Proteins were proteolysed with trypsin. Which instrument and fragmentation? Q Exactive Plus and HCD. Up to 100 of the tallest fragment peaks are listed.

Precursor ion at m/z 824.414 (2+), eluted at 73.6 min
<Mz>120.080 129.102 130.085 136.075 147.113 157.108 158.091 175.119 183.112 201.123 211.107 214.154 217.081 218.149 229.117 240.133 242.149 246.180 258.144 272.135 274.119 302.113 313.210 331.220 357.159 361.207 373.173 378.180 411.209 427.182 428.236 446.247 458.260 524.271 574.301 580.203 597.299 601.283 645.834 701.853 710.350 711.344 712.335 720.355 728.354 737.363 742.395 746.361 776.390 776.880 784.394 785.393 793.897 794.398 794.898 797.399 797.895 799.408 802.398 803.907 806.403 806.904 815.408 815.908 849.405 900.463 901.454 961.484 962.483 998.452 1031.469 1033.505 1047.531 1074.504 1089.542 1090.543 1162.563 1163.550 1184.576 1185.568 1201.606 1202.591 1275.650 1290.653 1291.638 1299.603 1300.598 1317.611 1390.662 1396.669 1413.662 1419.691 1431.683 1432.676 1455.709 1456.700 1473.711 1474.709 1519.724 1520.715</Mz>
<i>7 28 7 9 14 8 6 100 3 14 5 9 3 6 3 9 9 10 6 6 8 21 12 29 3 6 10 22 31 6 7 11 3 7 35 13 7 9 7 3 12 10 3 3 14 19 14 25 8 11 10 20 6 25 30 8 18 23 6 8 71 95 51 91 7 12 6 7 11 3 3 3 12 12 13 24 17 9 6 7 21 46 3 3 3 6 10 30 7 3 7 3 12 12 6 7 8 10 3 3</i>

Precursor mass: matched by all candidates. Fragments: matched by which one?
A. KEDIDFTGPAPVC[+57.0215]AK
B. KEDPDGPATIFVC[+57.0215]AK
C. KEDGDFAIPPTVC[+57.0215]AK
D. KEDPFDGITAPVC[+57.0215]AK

Candidate A. Looking at matched b and y ions, we get 18 for A, 8 for B, 8 for C and 10 for D.

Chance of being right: 90%
Assignments: Imm-F 120.080 | y1-18 129.102 | y1-17 130.085 | y1 147.113 | y2-17 201.123 | y2 218.149 | b2-18 240.133 | b2 258.144 | int. PVC[+57.0215] 357.159 | b3 373.173 | y3 378.180 | y10^2 524.271 | y5 574.301 | b5 601.283 | y7 742.395 | y8 799.408 | p-18^2 815.408 | p-17^2 815.908 | b7 849.405 | y9 900.463 | y10 1047.531 | b10 1074.504 | y11 1162.563 | y12 1275.650 | y13 1390.662 | b13-17 1413.662 | y14 1519.724 | y14+i 1520.715
Further peaks fit a co-eluting peptide: EVESIGAHLNAYSTR [z=2] - y1 175.119 | b2 229.117 | y5 597.299 | y6 711.344 | y8 961.484 | y10 1089.542